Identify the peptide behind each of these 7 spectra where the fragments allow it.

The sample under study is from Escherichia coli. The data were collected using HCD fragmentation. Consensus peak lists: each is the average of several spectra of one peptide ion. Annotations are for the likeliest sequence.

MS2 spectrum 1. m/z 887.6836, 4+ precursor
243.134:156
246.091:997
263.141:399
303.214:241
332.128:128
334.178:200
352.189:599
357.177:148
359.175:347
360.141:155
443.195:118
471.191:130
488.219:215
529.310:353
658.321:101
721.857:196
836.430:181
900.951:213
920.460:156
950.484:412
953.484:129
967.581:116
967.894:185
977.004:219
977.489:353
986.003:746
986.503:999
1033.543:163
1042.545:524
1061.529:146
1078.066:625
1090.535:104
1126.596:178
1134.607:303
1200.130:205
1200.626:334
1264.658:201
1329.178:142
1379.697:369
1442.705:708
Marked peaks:
m/z 303.214: y2 +KR
m/z 529.310: y4 +PE
m/z 1061.529: y8
m/z 1442.705: y11 +PHF
m/z 721.857: y11^2
m/z 836.430: y13^2 +TK
m/z 900.951: y14^2 +E
m/z 950.484: y15^2 +V
m/z 986.003: y16^2 +A
m/z 1042.545: y17^2 +I
m/z 1078.066: y18^2 +A
m/z 1134.607: y19^2 +L
m/z 1200.130: y20^2 +M
m/z 1264.658: y21^2 +E
m/z 1329.178: y22^2 +E
m/z 1379.697: y23^2 +T
m/z 977.004: y16-H2O^2
m/z 977.489: y16-NH3^2
m/z 1033.543: y17-H2O^2
m/z 471.191: b4-H2O
m/z 243.134: internal-LE
m/z 332.128: internal-EMA
m/z 360.141: internal-TEE
m/z 986.503: y16^2 M+1
m/z 1200.626: y20^2 M+1
ID: MN(+0.98)LEMAVTEEMLAIAVETKPHFC(+57.02)C(+57.02)LVPEKR
How sure: confident, 99%
Elemental formula: C153H251N39O47S5; Share of listed intensity explained: 67%; Bonds covered: 15 of 29; Taxon: Escherichia coli

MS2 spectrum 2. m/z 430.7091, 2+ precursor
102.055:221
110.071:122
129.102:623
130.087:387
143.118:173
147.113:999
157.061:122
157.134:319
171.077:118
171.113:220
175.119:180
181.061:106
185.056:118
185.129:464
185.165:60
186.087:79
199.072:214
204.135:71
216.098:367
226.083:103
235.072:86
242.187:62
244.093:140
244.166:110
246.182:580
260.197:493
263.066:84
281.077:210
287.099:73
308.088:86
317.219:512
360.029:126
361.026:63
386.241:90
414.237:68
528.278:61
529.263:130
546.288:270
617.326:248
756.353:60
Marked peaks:
m/z 147.113: y1 +K
m/z 260.197: y2 +L
m/z 317.219: y3 +G
m/z 546.288: y5 +NN(+0.98)
m/z 617.326: y6 +A
m/z 244.093: b2 +NE
m/z 129.102: y1-H2O
m/z 130.087: y1-NH3
m/z 242.187: y2-H2O
m/z 414.237: y4-H2O
m/z 529.263: y5-NH3
m/z 226.083: b2-H2O
m/z 216.098: a2
m/z 143.118: internal-GL-CO
m/z 171.113: internal-GL
m/z 186.087: internal-AN
m/z 287.099: internal-NN(+0.98)G
m/z 102.055: imm. E
ID: NEANN(+0.98)GLK
How sure: probable, 85%
Alternative assignments: NEAN(+0.98)NGLK, unlikely, 10%
Too few site-determining ions to place the modification firmly.
Elemental formula: C34H57N11O15; Share of listed intensity explained: 60%; Bonds covered: 5 of 7; Taxon: Escherichia coli

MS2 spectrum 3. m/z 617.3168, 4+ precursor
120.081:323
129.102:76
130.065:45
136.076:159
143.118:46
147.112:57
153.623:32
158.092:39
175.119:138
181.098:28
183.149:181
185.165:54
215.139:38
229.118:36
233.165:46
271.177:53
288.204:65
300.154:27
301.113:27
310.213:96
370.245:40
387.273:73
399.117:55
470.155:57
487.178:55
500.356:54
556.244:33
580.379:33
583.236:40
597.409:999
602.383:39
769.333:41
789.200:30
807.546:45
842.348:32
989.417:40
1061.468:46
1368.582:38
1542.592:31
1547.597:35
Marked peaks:
m/z 175.119: y1 +R
m/z 288.204: y2 +L
m/z 387.273: y3 +V
m/z 500.356: y4 +L
m/z 597.409: y5 +P
m/z 807.546: y7 +PL
m/z 301.113: b3 +NGE
m/z 487.178: b5 +N(+0.98)A
m/z 1368.582: b12
m/z 158.092: y1-NH3
m/z 271.177: y2-NH3
m/z 370.245: y3-NH3
m/z 580.379: y5-NH3
m/z 399.117: b4-NH3
m/z 470.155: b5-NH3
m/z 583.236: b6-NH3
m/z 300.154: internal-N(+0.98)AL
m/z 310.213: internal-PLV
m/z 120.081: imm. F
m/z 136.076: imm. Y
ID: NGEN(+0.98)ALAFYSHYYQPLPLVLR
How sure: possible, 50%
Alternative assignments: N(+0.98)GENALAFYSHYYQPLPLVLR, possible, 40%
Too few site-determining ions to place the modification firmly.
Taxon: Escherichia coli

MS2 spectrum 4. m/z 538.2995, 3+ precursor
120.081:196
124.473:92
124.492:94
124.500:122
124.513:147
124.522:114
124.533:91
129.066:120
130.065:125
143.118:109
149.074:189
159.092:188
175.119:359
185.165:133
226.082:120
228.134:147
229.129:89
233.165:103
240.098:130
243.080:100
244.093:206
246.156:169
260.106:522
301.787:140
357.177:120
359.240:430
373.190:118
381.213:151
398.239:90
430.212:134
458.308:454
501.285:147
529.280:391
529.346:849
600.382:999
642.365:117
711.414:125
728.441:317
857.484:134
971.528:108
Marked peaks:
m/z 175.119: y1 +R
m/z 246.156: y2 +A
m/z 359.240: y3 +L
m/z 458.308: y4 +V
m/z 529.346: y5 +A
m/z 600.382: y6 +A
m/z 728.441: y7 +Q
m/z 857.484: y8 +E
m/z 971.528: y9 +N
m/z 260.106: b2 +MQ
m/z 373.190: b3 +L
m/z 430.212: b4 +G
m/z 529.280: b5 +V
m/z 642.365: b6 +I
m/z 229.129: y2-NH3
m/z 711.414: y7-NH3
m/z 243.080: b2-NH3
m/z 501.285: a5
m/z 226.082: internal-NE-H2O
m/z 228.134: internal-IN
m/z 244.093: internal-NE
m/z 357.177: internal-INE
m/z 398.239: internal-QLGV
ID: MQLGVINEQAAVLAR
How sure: confident, 99%
Elemental formula: C69H121N21O21S; Share of listed intensity explained: 74%; Bonds covered: 13 of 14; Taxon: Escherichia coli

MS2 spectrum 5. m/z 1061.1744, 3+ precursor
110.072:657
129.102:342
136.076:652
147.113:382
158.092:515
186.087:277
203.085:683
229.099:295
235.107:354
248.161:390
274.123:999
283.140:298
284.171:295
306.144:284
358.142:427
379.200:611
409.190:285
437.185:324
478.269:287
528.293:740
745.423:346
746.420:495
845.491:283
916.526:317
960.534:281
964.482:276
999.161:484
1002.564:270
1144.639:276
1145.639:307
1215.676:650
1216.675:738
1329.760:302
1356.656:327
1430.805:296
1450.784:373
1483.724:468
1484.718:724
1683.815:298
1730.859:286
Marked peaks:
m/z 147.113: y1 +K
m/z 284.171: y2 +H
m/z 528.293: y4 +PF
m/z 960.534: y8
m/z 999.161: y26^3
m/z 129.102: y1-H2O
m/z 110.072: imm. H
m/z 136.076: imm. Y
ID: N(+0.98)APMEAFTEKDQFFHGVGVDGVYLPFHK
How sure: possible, 55%

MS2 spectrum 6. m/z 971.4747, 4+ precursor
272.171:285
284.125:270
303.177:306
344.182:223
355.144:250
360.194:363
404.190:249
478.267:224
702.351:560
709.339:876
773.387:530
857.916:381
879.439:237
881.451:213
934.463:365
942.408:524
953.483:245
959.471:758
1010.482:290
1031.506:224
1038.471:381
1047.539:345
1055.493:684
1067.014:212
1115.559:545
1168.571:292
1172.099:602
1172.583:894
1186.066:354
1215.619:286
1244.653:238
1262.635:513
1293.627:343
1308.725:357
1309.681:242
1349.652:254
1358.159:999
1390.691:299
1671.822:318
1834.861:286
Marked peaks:
m/z 404.190: y4
m/z 702.351: y7 +GQL
m/z 773.387: y8 +A
m/z 959.471: y9 +W
m/z 1115.559: y11 +GV
m/z 1262.635: y12 +F
m/z 1390.691: y13 +Q
m/z 1671.822: y16 +SGH
m/z 1834.861: y17 +Y
m/z 1031.506: y19^2 +QV
m/z 1067.014: y20^2 +A
m/z 1172.099: y22^2 +PL
m/z 1215.619: y23^2 +S
m/z 1358.159: y26^2 +PGM
m/z 942.408: b10
m/z 1055.493: b11 +L
m/z 1168.571: b12 +L
m/z 1349.652: y26-NH3^2
m/z 1038.471: b11-NH3
m/z 1172.583: y22^2 M+1
ID: NGAGVWGGENLLPGMSPLAQVYSGHQFGVWAGQLGDGR
How sure: probable, 90%
Elemental formula: C173H256N50O51S; Share of listed intensity explained: 59%; Bonds covered: 16 of 37

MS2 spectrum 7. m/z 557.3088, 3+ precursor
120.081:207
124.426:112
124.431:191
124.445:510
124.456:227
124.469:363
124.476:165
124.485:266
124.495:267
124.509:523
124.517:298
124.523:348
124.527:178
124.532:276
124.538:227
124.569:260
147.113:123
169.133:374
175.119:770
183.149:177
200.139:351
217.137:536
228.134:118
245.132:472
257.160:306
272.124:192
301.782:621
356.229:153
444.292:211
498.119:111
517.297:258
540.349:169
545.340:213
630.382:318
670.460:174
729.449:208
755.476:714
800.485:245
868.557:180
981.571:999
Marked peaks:
m/z 147.113: y1 +K
m/z 517.297: y5
m/z 630.382: y6 +I
m/z 729.449: y7 +V
m/z 800.485: y8 +A
m/z 228.134: b2 +NL
m/z 200.139: a2
m/z 257.160: a3
ID: NLGSNAEALAVIAEAVK
How sure: probable, 90%
Elemental formula: C72H124N20O25; Share of listed intensity explained: 16%; Bonds covered: 6 of 16; Taxon: Escherichia coli